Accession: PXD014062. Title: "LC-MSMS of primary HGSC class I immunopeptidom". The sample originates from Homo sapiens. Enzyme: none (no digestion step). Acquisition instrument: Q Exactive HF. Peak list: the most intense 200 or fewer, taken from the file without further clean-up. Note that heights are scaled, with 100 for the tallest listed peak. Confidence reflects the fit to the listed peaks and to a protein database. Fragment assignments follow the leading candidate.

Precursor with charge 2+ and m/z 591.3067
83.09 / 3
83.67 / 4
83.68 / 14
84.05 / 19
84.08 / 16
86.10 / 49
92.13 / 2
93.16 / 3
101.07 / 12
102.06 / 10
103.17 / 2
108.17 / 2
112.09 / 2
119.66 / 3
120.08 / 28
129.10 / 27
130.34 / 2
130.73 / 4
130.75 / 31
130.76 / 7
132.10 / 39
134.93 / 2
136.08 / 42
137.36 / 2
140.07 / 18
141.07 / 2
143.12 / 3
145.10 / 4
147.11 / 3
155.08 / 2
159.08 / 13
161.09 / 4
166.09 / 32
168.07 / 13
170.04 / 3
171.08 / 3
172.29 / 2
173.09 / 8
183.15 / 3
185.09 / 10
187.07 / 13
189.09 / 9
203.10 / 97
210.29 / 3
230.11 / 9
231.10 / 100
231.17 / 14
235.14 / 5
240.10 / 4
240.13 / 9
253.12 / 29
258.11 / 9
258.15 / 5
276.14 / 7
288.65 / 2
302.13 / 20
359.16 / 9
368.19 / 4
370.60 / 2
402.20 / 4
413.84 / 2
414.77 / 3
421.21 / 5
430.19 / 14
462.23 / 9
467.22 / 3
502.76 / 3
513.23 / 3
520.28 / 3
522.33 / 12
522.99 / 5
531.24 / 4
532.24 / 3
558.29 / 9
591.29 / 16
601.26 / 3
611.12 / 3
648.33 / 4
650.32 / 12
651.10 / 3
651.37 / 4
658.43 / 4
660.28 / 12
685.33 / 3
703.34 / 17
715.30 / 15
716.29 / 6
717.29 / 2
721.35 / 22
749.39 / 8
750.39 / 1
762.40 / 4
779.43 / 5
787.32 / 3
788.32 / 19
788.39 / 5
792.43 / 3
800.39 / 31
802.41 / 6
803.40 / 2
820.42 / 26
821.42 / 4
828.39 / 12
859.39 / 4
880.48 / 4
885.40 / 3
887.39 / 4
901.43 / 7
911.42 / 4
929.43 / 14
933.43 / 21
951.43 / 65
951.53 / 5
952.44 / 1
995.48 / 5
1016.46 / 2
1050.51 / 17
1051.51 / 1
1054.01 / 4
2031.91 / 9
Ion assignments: 132.10 = y(1), 231.17 = y(2), 522.33 = y(4), 651.37 = y(5), 779.43 = y(6), 880.48 = y(7), 231.10 = b(2), 302.13 = b(3), 531.24 = b(5), 660.28 = b(6), 1050.51 = b(9), 762.40 = y(6)-NH3, 513.23 = b(5)-H2O, 933.43 = b(8)-H2O, 467.22 = b(8)-H2O^2+, 203.10 = a(2), 145.10 = internal AT-CO, 155.08 = internal AT-H2O, 173.09 = internal AT, 230.11 = internal TQ, 240.10 = internal QE-H2O, 240.13 = internal EK-H2O, 258.11 = internal QE, 258.15 = internal EK, 359.16 = internal TQE, 421.21 = internal EKY, 430.19 = internal EATQ, 520.28 = internal EKYV, 84.05 = Imm-E-H2O, 84.08 = Imm-K-NH3, 86.10 = Imm-L/I, 101.07 = Imm-Q, 102.06 = Imm-E, 136.08 = Imm-Y, 1051.51 = b(9) isotope
Call: TEATQEKYVL
ID confidence: almost certain, 99%
Modified residues: none; Monoisotopic mass: 1180.5976 Da; Mass error: +1.1 ppm; Explained intensity: 45%; Backbone bonds with an ion: 7 of 9; Protein match: Oxysterol-binding protein-related protein 8 (OSBPL8, Q9BZF1); Position in protein: 700-709; Order not shown by the fragments: T1-E2, K7-Y8